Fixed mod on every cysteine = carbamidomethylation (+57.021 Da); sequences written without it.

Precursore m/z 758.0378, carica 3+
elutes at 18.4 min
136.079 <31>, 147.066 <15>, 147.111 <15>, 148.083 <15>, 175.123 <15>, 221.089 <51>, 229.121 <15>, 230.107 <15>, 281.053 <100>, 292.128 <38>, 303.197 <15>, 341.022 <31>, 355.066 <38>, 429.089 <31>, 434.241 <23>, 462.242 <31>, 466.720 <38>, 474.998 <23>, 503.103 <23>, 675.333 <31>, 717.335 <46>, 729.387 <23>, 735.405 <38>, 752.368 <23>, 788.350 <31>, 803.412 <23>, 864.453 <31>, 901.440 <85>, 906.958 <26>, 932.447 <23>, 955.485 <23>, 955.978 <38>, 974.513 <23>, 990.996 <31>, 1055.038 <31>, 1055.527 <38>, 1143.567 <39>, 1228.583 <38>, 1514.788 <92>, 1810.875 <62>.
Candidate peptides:
- YGAAVGGQTSCKEVEIQAFEK (strong)
Modifications: only the fixed ones
Formula: C98H154N26O34S
Precursor error: +3.3 ppm
Intensity explained: 34%
Order taken from the database: G6-V14, I16-E20
Fragment matches: y(16) (1810.875) | b(2) (221.089) | b(3) (292.128) | y(6) (735.405) | y(7) (864.453) | immonium Y (136.079) | b(5) (462.242) | b(9)-NH3 (788.350) | y(18)^2+ (990.996) | y(20)^2+ (1055.038) | a(5) (434.241) | precursor-NH3^3+ (752.368) | y(17)^2+ (955.485) | y(1) (147.111)

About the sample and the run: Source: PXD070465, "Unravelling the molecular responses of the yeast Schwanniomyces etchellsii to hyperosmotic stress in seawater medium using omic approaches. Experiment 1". Sample conditions: organism: Schwanniomyces etchellsii; strain: CECT 11406; material: yeast cells. The protein sample was treated with trypsin for digestion. Source instrument: TripleTOF 6600+.